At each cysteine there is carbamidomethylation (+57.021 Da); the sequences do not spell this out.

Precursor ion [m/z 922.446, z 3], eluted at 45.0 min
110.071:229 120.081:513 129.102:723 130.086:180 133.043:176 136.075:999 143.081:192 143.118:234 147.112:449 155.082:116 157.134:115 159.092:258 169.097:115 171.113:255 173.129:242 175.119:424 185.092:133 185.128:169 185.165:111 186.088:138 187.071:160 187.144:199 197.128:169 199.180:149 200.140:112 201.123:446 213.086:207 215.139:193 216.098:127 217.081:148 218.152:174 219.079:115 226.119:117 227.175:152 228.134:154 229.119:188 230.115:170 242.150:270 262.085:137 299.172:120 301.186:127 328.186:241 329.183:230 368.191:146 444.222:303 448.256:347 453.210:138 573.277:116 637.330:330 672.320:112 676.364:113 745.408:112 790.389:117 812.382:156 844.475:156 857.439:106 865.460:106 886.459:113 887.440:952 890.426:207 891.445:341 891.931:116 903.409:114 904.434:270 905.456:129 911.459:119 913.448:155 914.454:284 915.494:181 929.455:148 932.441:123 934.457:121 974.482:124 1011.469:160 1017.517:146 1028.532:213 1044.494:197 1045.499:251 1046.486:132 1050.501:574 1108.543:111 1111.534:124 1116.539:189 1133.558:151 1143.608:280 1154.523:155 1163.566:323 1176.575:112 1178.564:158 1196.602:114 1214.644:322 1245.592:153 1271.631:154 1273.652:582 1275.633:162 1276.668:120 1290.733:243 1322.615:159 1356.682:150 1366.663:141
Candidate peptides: {"TGAVVGEDTVVGEDCILYPNCVLER": "fairly confident, 90%"}
Modified residues: only the fixed ones
Formula: C117H189N31O42S2
Monoisotopic mass: 2764.3048 Da
Explained intensity: 25%
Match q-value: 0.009
Neutral mass: 2764.316 Da
Stretches of unproven order: T1-A3, V5-V10, G12-C15, N20-E24
Fragment matches:
mz,ion
133.043,immonium C(cam)
136.075,immonium Y
175.119,y(1)
228.134,int GAV
230.115,b(3)
301.186,a(4)
329.183,b(4)
444.222,y(7)²⁺
790.389,y(6)
812.382,b(9)-H2O
887.440,y(7)
911.459,b(10)-H2O
929.455,b(10)
1028.532,b(11)
1050.501,y(8)
1163.566,y(9)
1276.668,y(10)

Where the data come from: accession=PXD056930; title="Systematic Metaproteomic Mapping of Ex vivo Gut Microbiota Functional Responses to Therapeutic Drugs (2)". Experimental condition: organism: human gut metagenome; material: feces (ex vivo cultured gut microbiota). The proteins underwent trypsin digestion. The peptide ions were fragmented by HCD; the mass spectrometer was Orbitrap Exploris 480.